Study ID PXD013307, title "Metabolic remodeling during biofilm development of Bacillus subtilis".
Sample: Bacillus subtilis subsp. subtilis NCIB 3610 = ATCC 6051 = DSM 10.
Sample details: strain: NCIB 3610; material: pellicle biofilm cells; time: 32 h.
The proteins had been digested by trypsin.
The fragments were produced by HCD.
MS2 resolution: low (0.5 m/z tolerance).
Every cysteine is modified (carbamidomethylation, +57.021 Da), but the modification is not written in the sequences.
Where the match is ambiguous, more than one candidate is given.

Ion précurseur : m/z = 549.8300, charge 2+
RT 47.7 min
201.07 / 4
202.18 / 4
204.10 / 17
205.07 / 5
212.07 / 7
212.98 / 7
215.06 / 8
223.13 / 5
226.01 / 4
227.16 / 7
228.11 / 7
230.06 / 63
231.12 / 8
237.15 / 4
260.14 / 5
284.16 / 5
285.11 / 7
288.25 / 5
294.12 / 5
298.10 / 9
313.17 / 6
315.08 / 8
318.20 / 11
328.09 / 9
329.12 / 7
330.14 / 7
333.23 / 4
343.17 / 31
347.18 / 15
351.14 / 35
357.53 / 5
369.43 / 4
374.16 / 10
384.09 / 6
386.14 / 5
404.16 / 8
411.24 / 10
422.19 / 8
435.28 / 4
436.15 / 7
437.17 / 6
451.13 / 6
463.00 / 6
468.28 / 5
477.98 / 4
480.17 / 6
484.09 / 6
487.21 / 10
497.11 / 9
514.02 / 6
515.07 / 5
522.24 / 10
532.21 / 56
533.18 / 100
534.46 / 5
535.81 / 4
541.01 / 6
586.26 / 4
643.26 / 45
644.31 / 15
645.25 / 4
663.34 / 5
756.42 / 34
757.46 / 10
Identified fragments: y(2) 260.14; y(3) 374.16; y(4) 487.21; y(5) 586.26; y(6) 643.26; y(7) 756.42; b(2) 230.06; b(3) 343.17; b(2)-H2O 212.07; a(3) 315.08; y(6) M+1 644.31; y(7) M+1 757.46
What it could be:
1. DNIIGVINIK: very strong, 99%
Mods: none
Molecular formula: C49H87N13O15
Theoretical neutral mass: 1097.6445 Da
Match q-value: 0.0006
Species: Bacillus subtilis
Observed mass: 1097.645 Da
Stretches of unproven order: D1-N2, I9-K10